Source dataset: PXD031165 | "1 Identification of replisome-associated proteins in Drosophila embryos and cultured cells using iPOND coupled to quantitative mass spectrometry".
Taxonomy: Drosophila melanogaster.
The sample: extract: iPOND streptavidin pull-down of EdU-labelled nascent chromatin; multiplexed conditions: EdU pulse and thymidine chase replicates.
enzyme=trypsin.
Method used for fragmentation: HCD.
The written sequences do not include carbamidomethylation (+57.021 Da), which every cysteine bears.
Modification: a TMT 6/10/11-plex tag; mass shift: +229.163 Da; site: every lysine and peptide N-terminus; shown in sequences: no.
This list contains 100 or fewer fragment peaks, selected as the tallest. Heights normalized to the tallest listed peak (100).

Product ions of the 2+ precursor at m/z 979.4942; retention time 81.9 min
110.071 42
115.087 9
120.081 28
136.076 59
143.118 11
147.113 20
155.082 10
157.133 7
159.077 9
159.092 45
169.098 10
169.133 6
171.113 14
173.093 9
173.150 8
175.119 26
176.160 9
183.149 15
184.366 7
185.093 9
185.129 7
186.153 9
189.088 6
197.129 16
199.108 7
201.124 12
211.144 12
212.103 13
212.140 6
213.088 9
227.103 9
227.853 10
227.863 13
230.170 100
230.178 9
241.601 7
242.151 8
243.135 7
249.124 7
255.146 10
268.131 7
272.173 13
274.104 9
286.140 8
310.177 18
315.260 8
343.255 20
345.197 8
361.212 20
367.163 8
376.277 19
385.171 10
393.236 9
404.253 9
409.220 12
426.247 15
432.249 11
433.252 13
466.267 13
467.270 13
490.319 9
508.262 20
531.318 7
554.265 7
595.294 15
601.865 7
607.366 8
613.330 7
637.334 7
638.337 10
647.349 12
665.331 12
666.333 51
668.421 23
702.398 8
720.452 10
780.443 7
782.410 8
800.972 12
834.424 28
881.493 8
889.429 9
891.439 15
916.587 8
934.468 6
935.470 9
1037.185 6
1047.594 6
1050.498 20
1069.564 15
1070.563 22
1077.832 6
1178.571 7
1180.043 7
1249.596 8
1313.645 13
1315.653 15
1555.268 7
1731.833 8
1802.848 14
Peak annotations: 175.119 is y_1+, 272.173 is y_2+, 426.247 is y_4+, 1069.564 is y_9+, 361.212 is b_1+, 432.249 is b_2+, 531.318 is b_3+, 889.429 is b_6+, 255.146 is y_2-NH3+, 409.220 is y_4-NH3+, 595.294 is y_5-NH3+, 404.253 is a_2+, 159.092 is immonium W, 230.170 is cleaved tag
Best match: MAVDQDWTAVWPGPR 99%
Mass error: +1.0 ppm; Intensity explained: 23%; Bonds covered: 7 of 14; Measured neutral mass: 1956.974 Da